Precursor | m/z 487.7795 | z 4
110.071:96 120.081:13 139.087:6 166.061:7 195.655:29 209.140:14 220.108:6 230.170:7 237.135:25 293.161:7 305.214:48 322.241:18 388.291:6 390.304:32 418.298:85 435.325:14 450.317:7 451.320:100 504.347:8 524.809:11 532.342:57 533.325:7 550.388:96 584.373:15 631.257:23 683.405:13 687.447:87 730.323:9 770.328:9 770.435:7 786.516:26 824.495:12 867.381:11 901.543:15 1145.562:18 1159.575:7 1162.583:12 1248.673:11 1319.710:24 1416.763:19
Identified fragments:
451.320  y1
550.388  y2
687.447  y3
786.516  y4
901.543  y5
524.809  y6^2
1248.673  y8
1319.710  y9
1416.763  y10
418.298  b1
532.342  b2
1162.583  b8
683.405  b4-NH3
1145.562  b8-NH3
390.304  a1
504.347  a2
209.140  int(VH-CO)
237.135  int(VH)
631.257  int(PAS[-18.0106]MFD)
110.071  H immonium
120.081  F immonium
305.214  cleaved tag
Matches: {"[+304.2071]-INPAS[-18.0106]MFDVHVK[+304.2071]": "85%", "something unlisted": "15%"}
Mods: a TMTpro tag on the N-terminus, dehydration on S5 and a TMTpro tag on K12 | Chemical formula: C77[13C]14H144N18[15N]4O22S | Calculated monoisotopic mass: 1947.0897 Da | Precursor error: -0.4 ppm | Cleavages seen: 10 of 11 | Species: Rattus norvegicus

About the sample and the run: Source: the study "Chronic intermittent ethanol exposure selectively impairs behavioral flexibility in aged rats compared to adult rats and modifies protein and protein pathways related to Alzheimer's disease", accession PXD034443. The specimen is from Rattus norvegicus. The peptides result from digestion with trypsin. Acquired on Q Exactive HF.